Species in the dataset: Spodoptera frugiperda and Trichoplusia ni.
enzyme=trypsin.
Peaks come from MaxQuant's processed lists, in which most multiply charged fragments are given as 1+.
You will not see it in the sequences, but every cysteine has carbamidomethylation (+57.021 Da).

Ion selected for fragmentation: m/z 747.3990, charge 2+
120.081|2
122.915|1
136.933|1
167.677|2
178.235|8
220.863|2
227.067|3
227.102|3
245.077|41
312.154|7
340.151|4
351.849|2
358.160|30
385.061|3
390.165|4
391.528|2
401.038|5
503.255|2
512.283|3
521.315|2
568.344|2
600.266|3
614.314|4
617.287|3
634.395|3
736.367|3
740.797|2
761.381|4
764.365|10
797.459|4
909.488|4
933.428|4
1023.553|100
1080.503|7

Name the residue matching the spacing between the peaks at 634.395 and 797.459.
gap=163.064; residue=tyrosine (Y); residue mass=163.063

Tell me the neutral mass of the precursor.
With 1.00728 as the proton mass, (m/z − 1.00728) × 2 = 1492.783 Da.

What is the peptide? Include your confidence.
EDLIPEYLNFIK
Probability correct: 99%

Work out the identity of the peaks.
521.315 (y4), 634.395 (y5), 797.459 (y6), 1023.553 (y8), 512.283 (y8^2+), 245.077 (b2), 358.160 (b3), 909.488 (y7-NH3), 227.067 (b2-H2O), 340.151 (b3-H2O), 227.102 (internal-PE), 390.165 (internal-PEY), 503.255 (internal-IPEY), 764.365 (internal-PEYLNF), 120.081 (F immonium)

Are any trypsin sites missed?
The peptide contains none.

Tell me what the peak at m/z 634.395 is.
The signal at m/z 634.395 corresponds to y5, namely the last 5 residues (LNFIK), charge 1+.

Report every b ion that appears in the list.
b2 and b3.

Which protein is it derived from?
Heat shock protein 83 (SFRICE030031.2, A0A2H1WKY2, Spodoptera frugiperda), residues 361 to 372 (not unique: other genes encoding it, 2).